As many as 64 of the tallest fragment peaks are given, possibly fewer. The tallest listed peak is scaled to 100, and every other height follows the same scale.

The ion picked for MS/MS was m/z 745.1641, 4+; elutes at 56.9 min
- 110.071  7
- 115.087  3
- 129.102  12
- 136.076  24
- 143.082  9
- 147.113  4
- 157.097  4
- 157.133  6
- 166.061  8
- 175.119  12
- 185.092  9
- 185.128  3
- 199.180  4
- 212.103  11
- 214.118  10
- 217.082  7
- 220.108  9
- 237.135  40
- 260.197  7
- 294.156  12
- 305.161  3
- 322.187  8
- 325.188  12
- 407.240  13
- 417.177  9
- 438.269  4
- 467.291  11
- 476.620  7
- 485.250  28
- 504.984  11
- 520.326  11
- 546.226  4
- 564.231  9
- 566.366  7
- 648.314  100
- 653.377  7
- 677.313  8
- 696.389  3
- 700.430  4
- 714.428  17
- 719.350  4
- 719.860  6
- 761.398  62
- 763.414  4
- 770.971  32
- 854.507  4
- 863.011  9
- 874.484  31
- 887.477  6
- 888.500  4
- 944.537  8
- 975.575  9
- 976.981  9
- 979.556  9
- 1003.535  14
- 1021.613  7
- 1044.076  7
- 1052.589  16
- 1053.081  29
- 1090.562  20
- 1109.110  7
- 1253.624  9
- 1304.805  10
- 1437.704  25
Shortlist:
- VHGIIKNGGVKPNIIPSYSELIYYFR [99%]
Modifications: none
Molecular formula: C141H217N35O36
Calculated monoisotopic mass: 2976.6225 Da
Explained intensity: 80%
Bonds covered: 16 of 25
Organism: Homo sapiens
Observed mass: 2976.627 Da
Order not fixed by the main ion series: V1-H2, K6-V10, K11-I14, P16-S17
Fragment annotation:
- y1, 175.119
- y2, 322.187
- y3, 485.250
- y4, 648.314
- y5, 761.398
- y6, 874.484
- y7, 1003.535
- y8, 1090.562
- y9, 1253.624
- y11, 1437.704
- y11++, 719.350
- b2, 237.135
- b3, 294.156
- b4, 407.240
- b5, 520.326
- b10, 975.575
- b14++, 714.428
- b14+++, 476.620
- b15++, 770.971
- b17++, 863.011
- b18++, 944.537
- b20++, 1052.589
- y2-NH3, 305.161
- b17-NH3++, 854.507
- b19-NH3++, 979.556
- b20-NH3++, 1044.076
- GV-CO internal, 129.102
- GV internal, 157.097
- PS internal, 185.092
- PN internal, 212.103
- GGV internal, 214.118
- SE internal, 217.082
- PNI internal, 325.188
- PNII internal, 438.269
- PSYSE internal, 564.231
- PSYSEL internal, 677.313
- immonium H, 110.071
- immonium Y, 136.076
- b20++ M+1, 1053.081

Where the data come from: This sample is of Homo sapiens origin. The protease here was trypsin. Fragmented by HCD.